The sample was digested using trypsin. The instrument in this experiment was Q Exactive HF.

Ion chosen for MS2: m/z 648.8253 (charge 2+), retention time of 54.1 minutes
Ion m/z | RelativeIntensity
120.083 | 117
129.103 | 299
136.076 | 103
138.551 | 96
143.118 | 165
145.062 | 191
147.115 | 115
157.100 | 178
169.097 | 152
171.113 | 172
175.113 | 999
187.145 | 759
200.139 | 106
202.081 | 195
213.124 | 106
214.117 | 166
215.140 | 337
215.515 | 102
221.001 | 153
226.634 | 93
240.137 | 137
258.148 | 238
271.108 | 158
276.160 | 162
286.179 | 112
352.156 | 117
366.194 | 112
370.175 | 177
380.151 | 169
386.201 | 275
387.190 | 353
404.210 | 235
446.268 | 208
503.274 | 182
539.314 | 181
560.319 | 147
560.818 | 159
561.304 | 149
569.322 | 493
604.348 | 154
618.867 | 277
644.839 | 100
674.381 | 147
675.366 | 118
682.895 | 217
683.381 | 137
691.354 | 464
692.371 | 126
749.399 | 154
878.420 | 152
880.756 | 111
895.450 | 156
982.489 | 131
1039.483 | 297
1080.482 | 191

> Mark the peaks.
- immonium F, 120.083
- y1-H2O, 129.103
- b2, 145.062
- y1, 147.115
- b3-H2O, 240.137
- b3, 258.148
- y2, 276.160
- y3-H2O, 386.201
- y3-NH3, 387.190
- y3, 404.210
- y4, 503.274
- y6, 691.354
- y8-NH3, 878.420
- y8, 895.450
- y9, 982.489

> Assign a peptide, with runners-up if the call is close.
  SGLGSGFSTVQEK (0.99)

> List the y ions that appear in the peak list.
y1, y2, y3, y4, y6, y8 and y9.

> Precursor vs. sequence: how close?
Theoretical m/z = 648.8251, thus error = +0.2 ppm.